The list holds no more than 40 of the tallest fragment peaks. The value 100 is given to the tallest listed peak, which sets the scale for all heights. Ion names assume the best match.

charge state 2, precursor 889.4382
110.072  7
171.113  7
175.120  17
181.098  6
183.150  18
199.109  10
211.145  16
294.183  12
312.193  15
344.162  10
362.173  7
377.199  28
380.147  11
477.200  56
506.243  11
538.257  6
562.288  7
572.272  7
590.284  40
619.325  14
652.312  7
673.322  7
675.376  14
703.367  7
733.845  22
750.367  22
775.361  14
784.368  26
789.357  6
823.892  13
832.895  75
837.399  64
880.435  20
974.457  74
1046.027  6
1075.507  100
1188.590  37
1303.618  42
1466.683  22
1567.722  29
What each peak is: 175.120 -> y1 | 377.199 -> y3 | 506.243 -> y4 | 619.325 -> y5 | 750.367 -> y6 | 837.399 -> y7 | 974.457 -> y8 | 1075.507 -> y9 | 538.257 -> y9^2+ | 1188.590 -> y10 | 1303.618 -> y11 | 652.312 -> y11^2+ | 1466.683 -> y12 | 733.845 -> y12^2+ | 1567.722 -> y13 | 784.368 -> y13^2+ | 832.895 -> y14^2+ | 211.145 -> b2 | 312.193 -> b3 | 590.284 -> b5 | 703.367 -> b6 | 775.361 -> y13-H2O^2+ | 823.892 -> y14-H2O^2+ | 294.183 -> b3-H2O | 572.272 -> b5-H2O | 183.150 -> a2 | 562.288 -> a5 | 675.376 -> a6 | 880.435 -> prec-H2O^2+ | 171.113 -> internal PT-CO | 181.098 -> internal PT-H2O | 199.109 -> internal PT | 344.162 -> internal PTY-H2O | 362.173 -> internal PTY | 380.147 -> internal TYD | 477.200 -> internal PTYD | 110.072 -> imm H
Candidate peptides:
1) LPTYDITHSMLEAMR (99%)
Modifications: none
Theoretical neutral mass: 1776.8539 Da
Mass error: +4.5 ppm
Source protein: Protein O-glucosyltransferase 3 (POGLUT3, Q7Z4H8)
Protein positions: 273-287
Precursor neutral mass: 1776.862 Da

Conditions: The sample derives from Homo sapiens. Ions fragmented via HCD.